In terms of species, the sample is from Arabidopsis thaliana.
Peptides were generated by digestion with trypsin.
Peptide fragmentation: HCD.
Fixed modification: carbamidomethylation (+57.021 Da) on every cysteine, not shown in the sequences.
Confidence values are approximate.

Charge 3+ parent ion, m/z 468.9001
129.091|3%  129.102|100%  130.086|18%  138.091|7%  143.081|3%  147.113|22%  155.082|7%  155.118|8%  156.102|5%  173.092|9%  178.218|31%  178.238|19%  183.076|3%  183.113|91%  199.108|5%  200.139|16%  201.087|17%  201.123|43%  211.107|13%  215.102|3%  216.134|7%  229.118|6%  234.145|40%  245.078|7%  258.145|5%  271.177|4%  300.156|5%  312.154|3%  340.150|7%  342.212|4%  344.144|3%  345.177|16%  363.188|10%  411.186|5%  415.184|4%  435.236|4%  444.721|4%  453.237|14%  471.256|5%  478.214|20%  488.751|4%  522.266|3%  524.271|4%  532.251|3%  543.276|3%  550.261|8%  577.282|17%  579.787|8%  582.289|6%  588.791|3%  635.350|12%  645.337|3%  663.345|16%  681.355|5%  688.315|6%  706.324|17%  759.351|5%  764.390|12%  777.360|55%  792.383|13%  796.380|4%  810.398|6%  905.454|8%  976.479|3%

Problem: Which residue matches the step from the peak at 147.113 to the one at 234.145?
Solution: The match is serine (S): gap 87.032, residue mass 87.032.

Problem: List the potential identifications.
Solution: EVEAAKAEVDESK [very strong, 99%]

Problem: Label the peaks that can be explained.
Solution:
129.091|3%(none)  129.102|100%(y(1)-H2O)  130.086|18%(y(1)-NH3)  138.091|7%(none)  143.081|3%(AA internal)  147.113|22%(y(1))  155.082|7%(none)  155.118|8%(none)  156.102|5%(none)  173.092|9%(y(3)-H2O^2)  178.218|31%(none)  178.238|19%(none)  183.076|3%(EA-H2O internal)  183.113|91%(none)  199.108|5%(none)  200.139|16%(AK internal)  201.087|17%(EA internal)  201.123|43%(a(2))  211.107|13%(b(2)-H2O)  215.102|3%(VD internal)  216.134|7%(y(2)-H2O)  229.118|6%(b(2))  234.145|40%(y(2))  245.078|7%(DE internal)  258.145|5%(none)  271.177|4%(AAK internal)  300.156|5%(VEA internal)  312.154|3%(none)  340.150|7%(b(3)-H2O)  342.212|4%(AAKA internal)  344.144|3%(EVD internal)  345.177|16%(y(3)-H2O)  363.188|10%(y(3))  411.186|5%(b(4)-H2O)  415.184|4%(AEVD internal)  435.236|4%(none)  444.721|4%(y(8)-NH3^2)  453.237|14%(y(8)^2)  471.256|5%(none)  478.214|20%(y(4))  488.751|4%(y(9)^2)  522.266|3%(none)  524.271|4%(y(10)^2)  532.251|3%(none)  543.276|3%(none)  550.261|8%(none)  577.282|17%(y(5))  579.787|8%(y(11)-H2O^2)  582.289|6%(none)  588.791|3%(y(11)^2)  635.350|12%(none)  645.337|3%(none)  663.345|16%(none)  681.355|5%(b(7)-H2O)  688.315|6%(y(6)-H2O)  706.324|17%(y(6))  759.351|5%(y(7)-H2O)  764.390|12%(none)  777.360|55%(y(7))  792.383|13%(none)  796.380|4%(none)  810.398|6%(b(8)-H2O)  905.454|8%(y(8))  976.479|3%(none)

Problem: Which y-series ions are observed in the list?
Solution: y1, y2, y3, y4, y5, y6, y7, y8, y9, y10 and y11.